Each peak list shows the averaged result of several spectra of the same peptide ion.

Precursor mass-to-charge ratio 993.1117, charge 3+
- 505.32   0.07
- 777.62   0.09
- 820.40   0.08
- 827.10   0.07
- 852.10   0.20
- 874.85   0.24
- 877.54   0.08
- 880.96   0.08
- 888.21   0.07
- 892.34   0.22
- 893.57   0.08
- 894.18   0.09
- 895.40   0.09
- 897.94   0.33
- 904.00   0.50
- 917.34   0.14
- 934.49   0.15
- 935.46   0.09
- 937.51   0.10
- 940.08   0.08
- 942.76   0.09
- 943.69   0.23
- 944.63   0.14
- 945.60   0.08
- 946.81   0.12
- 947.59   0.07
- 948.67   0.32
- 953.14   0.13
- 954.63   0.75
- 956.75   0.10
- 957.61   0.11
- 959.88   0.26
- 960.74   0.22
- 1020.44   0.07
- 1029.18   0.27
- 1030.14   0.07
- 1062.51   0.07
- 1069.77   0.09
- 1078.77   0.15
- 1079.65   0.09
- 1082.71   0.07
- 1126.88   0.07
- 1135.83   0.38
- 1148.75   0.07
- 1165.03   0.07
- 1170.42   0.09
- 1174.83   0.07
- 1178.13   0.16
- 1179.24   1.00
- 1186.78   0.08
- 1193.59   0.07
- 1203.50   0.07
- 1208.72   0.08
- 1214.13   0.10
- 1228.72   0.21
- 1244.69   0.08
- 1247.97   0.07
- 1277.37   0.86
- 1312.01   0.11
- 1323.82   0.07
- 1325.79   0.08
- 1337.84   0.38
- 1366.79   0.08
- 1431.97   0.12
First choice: GLSS(ph)PVSNVEQFVIDDMMKTEEQEGK
Reliability: favoured, 75%
Next best: GLS(ph)SPVSNVEQFVIDDMMKTEEQEGK (outside chance, 20%)
Same sequence; the site is what is uncertain.
Fragment matches (top candidate): 777.62 (y13++), 820.40 (y7), 852.10 (y22+++), 904.00 (y24-H3PO4+++), 948.67 (y8), 1029.18 (y17++), 1062.51 (y9-NH3), 1078.77 (y18++), 1135.83 (y19++), 1179.24 (y20++), 1193.59 (y10-NH3), 1228.72 (y21++), 1277.37 (y22++), 1325.79 (y11 or b12)

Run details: The sample material stems from Plasmodium falciparum. MS/MS fragmentation: CID. Fragment m/z values are accurate only to about 0.5.